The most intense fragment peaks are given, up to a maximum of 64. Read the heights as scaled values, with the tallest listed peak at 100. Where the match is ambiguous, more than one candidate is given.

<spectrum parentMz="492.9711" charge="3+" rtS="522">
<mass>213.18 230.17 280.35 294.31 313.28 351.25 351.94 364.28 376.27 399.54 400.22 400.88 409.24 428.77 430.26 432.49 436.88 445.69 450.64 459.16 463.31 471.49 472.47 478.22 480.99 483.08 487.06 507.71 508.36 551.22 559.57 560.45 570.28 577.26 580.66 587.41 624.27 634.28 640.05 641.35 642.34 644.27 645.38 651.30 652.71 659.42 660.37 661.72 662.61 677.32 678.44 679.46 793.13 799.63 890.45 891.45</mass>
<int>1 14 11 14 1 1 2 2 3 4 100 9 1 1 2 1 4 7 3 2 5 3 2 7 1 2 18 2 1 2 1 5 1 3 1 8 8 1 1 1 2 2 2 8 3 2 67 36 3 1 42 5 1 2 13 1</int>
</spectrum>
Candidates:
#1 (+229.16)-K(+229.16)PDTNSK(+229.16): 99%
Monoisotopic mass: 1475.8916 Da | Precursor mass error: -0.1 ppm | Intensity explained: 53% | Bond coverage: 5 of 6 | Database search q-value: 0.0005 | Taxon: Mus musculus | Residues the ladder does not order: P2-D3
Interpreted peaks: y1 (376.27); y2 (463.31); y3 (577.26); y4 (678.44); y6 (890.45); y6++ (445.69); b1 (587.41); b1++ (294.31); b3 (799.63); b3++ (400.22); b6++ (551.22); y3-H2O++ (280.35); y6-H2O++ (436.88); precursor-H2O+++ (487.06); y4 isotope (679.46); y6 isotope (891.45)

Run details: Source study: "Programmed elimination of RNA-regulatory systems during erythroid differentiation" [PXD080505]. The study covers Homo sapiens and Mus musculus. Digestion enzyme: trypsin. These are CID spectra. Fragments were measured at unit resolution, so match them within 0.5 m/z.